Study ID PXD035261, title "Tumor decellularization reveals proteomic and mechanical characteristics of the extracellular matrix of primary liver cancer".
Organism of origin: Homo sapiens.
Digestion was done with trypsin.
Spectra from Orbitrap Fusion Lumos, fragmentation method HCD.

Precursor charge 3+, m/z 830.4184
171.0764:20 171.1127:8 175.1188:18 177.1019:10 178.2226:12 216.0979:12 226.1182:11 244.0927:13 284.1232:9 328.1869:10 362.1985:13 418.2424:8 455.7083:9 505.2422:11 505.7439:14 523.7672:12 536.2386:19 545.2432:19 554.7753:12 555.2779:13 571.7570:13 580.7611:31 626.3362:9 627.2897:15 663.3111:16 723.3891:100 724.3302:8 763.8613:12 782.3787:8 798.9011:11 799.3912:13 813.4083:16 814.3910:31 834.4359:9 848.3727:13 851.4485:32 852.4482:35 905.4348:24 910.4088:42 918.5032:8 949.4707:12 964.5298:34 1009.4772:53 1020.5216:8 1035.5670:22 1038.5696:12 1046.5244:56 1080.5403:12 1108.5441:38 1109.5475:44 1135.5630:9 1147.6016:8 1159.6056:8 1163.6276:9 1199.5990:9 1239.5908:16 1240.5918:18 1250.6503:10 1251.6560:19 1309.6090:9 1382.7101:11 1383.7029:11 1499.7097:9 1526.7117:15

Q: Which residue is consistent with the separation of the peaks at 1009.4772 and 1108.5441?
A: Between the peaks lies a gap of 99.0669, matching valine (V), for which the residue mass is 99.0684.

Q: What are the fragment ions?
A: 723.39 -> y7, 1009.48 -> b9, 1109.55 -> b10 iso1, 910.41 -> b8, 1108.54 -> b10, 964.53 -> y9, 851.45 -> y8, 1035.57 -> y10, 175.12 -> y1, 1240.59 -> b11 iso1, 1239.59 -> b11, 627.29 -> b5, 362.20 -> y7++, 555.28 -> b10++ iso1, 216.10 -> int. SQ, 554.78 -> b10++, 226.12 -> int. QP, 505.24 -> b9++, 1250.65 -> y12, 328.19 -> int. EVV, 284.12 -> int. PGE, 1163.63 -> y11, 455.71 -> b8++, 626.34 -> y6, 418.24 -> y4

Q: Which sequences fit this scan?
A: {"[+42.0106]-MERPAPGEVVMSQAIQPAHATAR": "99%"}

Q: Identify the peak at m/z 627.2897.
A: Peak at m/z 627.2897, assigned b5: the first 5 residues (MERPA), charge 1+.

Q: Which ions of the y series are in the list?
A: y1, y4, y6, y7, y8, y9, y10, y11 and y12.